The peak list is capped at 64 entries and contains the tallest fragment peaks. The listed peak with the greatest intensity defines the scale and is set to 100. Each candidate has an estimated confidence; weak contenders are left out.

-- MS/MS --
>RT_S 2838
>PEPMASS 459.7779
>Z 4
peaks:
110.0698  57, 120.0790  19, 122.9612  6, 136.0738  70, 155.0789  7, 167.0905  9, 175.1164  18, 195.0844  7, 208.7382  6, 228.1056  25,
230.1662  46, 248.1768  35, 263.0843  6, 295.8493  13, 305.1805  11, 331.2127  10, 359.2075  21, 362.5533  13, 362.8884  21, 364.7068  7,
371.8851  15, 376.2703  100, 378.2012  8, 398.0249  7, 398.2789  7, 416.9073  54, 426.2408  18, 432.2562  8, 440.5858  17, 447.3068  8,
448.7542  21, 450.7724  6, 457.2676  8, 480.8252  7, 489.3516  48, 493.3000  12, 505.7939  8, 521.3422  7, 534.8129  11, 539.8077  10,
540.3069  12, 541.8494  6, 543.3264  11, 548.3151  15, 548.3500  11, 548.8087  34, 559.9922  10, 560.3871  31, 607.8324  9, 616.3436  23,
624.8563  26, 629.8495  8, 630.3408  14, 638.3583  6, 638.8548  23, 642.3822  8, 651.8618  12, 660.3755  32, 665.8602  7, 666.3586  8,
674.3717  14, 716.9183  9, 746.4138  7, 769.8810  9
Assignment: [+229.1629]-ELRREISYAIK[+229.1629]
Certainty: probable
Calculated mass: 1835.1035 Da; Share of listed intensity explained: 47%; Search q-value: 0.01
Matched peaks: 136.0738 is immonium Y, 230.1662 is tag ion, 305.1805 is b5^3+, 331.2127 is a1, 359.2075 is b1, 371.8851 is b7^3+, 376.2703 is y1, 426.2408 is b8^3+, 448.7542 is b5-NH3^2+, 457.2676 is b5^2+, 489.3516 is y2, 493.3000 is y10^3+, 548.3151 is b7-H2O^2+, 548.8087 is b7-NH3^2+, 560.3871 is y3, 629.8495 is b8-H2O^2+, 630.3408 is b8-NH3^2+, 638.8548 is b8^2+, 665.8602 is b9-NH3^2+, 666.3586 is b9-NH3^2+ iso1, 674.3717 is b9^2+

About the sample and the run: Organism: Mus musculus. The study tests whether sitagliptin, an antidiabetic drug, reduces L-dopa-induced dyskinesia in a mouse model of Parkinson's disease made by unilateral 6-OHDA lesion. Lesioned mice received L-dopa with vehicle or with sitagliptin for 11 days, and striatal proteomes were compared by TMT 11-plex labelling with high-pH fractionation. Experimental condition: run type: fraction series; material: striatum; mixed conditions: vehicle + L-dopa and sitagliptin + L-dopa; fraction: fraction 09. Protein cleavage by trypsin. The fragmentation method was HCD, and the measurements were made on Orbitrap Exploris 240.